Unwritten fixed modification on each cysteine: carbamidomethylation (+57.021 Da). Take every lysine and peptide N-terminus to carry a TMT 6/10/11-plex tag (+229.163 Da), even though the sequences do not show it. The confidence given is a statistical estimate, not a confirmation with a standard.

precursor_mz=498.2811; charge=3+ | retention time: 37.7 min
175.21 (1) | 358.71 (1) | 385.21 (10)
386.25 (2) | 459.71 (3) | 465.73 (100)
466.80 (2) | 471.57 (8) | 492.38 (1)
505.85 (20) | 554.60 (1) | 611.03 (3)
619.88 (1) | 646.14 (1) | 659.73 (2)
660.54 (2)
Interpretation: EKPAGS[+79.9663]PIR
Conf.: almost certain, 99%
Mods: phosphorylation on S6 | Formula: C57[13C]8H112N15[15N]2O20P | Monoisotopic mass: 1491.8216 Da | Bond coverage: 2 of 8 | Species: Mus musculus | Order taken from the database: E1-G5, P7-R9
Identified fragments: 465.73 p-H3PO4³⁺, 505.85 b6-H3PO4²⁺, 385.21 y3, 471.57 b5²⁺, 611.03 b8-H3PO4²⁺, 386.25 y3 13C

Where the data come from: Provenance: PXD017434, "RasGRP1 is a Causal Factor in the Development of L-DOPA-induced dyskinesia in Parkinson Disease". Derived from Mus musculus. Recorded for this sample: material: striatum; treatment: L-DOPA; extract: phosphopeptide enrichment (Fe-NTA). Enzymatic digestion was performed using trypsin. Data were collected with CID fragmentation on Orbitrap Fusion. Fragment tolerance: 0.5 m/z.